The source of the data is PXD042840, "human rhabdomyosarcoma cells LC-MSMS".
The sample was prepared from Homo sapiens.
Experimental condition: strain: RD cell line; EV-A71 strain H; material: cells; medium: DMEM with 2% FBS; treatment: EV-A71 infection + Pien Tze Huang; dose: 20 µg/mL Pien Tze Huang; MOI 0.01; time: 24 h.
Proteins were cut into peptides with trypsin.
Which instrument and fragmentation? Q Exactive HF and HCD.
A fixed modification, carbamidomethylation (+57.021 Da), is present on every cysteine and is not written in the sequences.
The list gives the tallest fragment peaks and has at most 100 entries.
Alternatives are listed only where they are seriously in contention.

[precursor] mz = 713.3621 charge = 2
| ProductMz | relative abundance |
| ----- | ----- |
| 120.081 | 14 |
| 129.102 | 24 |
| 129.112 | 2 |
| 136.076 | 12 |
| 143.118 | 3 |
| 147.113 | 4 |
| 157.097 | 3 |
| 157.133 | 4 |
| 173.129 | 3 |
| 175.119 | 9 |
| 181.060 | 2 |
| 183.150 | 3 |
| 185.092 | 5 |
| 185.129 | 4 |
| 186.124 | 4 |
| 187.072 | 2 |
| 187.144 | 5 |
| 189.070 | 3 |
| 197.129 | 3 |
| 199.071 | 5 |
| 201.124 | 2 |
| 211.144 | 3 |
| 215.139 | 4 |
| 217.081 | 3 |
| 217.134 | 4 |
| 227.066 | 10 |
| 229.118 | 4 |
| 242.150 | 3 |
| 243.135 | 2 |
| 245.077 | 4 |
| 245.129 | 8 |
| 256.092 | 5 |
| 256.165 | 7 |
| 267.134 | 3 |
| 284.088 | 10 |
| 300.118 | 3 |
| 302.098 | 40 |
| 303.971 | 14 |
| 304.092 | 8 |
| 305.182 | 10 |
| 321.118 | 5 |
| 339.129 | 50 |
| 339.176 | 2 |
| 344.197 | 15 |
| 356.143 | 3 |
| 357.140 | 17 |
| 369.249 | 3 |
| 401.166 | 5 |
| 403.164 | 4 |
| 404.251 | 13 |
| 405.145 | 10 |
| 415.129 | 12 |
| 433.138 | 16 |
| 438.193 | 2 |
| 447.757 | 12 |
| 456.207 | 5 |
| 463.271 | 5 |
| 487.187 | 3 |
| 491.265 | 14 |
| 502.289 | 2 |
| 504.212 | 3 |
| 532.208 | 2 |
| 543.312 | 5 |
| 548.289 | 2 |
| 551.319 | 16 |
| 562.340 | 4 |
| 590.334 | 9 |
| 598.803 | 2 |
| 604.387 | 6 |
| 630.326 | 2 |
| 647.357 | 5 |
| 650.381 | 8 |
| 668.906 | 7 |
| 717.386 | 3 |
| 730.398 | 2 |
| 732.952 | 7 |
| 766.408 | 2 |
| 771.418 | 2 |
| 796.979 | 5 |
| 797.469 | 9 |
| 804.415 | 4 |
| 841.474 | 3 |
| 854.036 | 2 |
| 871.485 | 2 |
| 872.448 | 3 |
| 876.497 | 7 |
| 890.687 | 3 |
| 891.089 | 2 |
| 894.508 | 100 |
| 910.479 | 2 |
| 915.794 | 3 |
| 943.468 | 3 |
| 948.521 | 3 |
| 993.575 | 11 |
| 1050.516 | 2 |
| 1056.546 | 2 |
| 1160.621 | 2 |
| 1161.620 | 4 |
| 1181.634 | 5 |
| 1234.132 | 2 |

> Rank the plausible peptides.
EDGMVPFVFVGTK 99%

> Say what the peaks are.
894.508 is y(8)+ | 302.098 is b(3)+ | 129.102 is y(1)-H2O+ | 433.138 is b(4)+ | 551.319 is y(5)+ | 344.197 is internal-VPF | 120.081 is imm. F | 491.265 is internal-PFVF | 404.251 is y(4)+ | 415.129 is b(4)-H2O+ | 447.757 is y(8)++ | 993.575 is y(9)+ | 405.145 is a(4)+ | 227.066 is b(2)-H2O+ | 305.182 is y(3)+ | 284.088 is b(3)-H2O+ | 590.334 is internal-PFVFV | 245.129 is internal-PF | 650.381 is y(6)+ | 876.497 is y(8)-H2O+ | 1181.634 is y(11)+ | 647.357 is internal-PFVFVG | 147.113 is y(1)+ | 245.077 is b(2)+ | 217.134 is internal-PF-CO | 403.164 is internal-DGMV | 504.212 is a(5)+ | 217.081 is a(2)+ | 189.070 is internal-GM | 157.097 is internal-VG | 197.129 is internal-VP | 532.208 is b(5)+

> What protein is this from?
RNA-binding protein FXR1 (FXR1, P51114), residues 329 to 341.

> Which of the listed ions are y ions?
y1, y3, y4, y5, y6, y8, y9 and y11.

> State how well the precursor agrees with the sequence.
The calculated m/z is 713.3578, so the error is +6.1 ppm.

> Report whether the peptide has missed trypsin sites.
None.